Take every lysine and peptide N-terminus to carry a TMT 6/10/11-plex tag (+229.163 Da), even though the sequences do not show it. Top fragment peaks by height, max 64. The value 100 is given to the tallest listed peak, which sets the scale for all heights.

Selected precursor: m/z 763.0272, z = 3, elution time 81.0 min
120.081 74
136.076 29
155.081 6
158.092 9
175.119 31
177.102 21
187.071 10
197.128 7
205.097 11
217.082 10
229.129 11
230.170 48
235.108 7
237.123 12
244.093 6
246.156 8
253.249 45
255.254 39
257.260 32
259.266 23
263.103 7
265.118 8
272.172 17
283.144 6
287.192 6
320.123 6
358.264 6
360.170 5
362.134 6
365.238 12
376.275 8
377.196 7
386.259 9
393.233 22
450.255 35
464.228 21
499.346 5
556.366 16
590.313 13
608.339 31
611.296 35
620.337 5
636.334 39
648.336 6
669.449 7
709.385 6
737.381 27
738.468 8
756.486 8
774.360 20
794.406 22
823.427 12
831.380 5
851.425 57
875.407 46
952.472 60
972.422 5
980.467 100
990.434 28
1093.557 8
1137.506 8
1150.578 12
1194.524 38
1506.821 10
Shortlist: {"YGWTGGEIGFDTYFSMAR": "99%"}
Calculated mass: 2286.0618 Da | Mass error: -0.9 ppm | Organism: Pisum sativum
Peaks accounted for:
* 980.47 = b7+
* 120.08 = Imm-F
* 952.47 = a7+
* 851.43 = b6+
* 230.17 = whole tag
* 875.41 = y7+
* 636.33 = b3+
* 1194.52 = y10+
* 611.30 = y5+
* 450.26 = b2+
* 608.34 = a3+
* 175.12 = y1+
* 136.08 = Imm-Y
* 990.43 = y8+
* 737.38 = b4+
* 794.41 = b5+
* 393.23 = b1+
* 177.10 = internal GF-CO
* 464.23 = y4+
* 774.36 = y6+
* 823.43 = a6+
* 1150.58 = b9+
* 237.12 = internal TY-CO
* 365.24 = a1+
* 205.10 = internal GF
* 229.13 = y2-NH3+
* 217.08 = internal DT
* 187.07 = internal GE
* 158.09 = y1-NH3+
* 1137.51 = y9+
* 246.16 = y2+
* 1093.56 = b8+
* 265.12 = internal TY
* 377.20 = y3+
* 263.10 = internal FD
* 235.11 = internal FS
* 320.12 = internal GFD
* 244.09 = internal GGE
* 709.39 = a4+
* 360.17 = y3-NH3+
* 972.42 = y8-H2O+

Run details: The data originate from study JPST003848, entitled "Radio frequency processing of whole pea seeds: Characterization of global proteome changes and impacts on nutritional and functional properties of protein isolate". The sample derives from Lathyrus oleraceus subsp. oleraceus. Recorded for this sample: material: seed protein isolate. The protease here was trypsin. MS used: Q Exactive.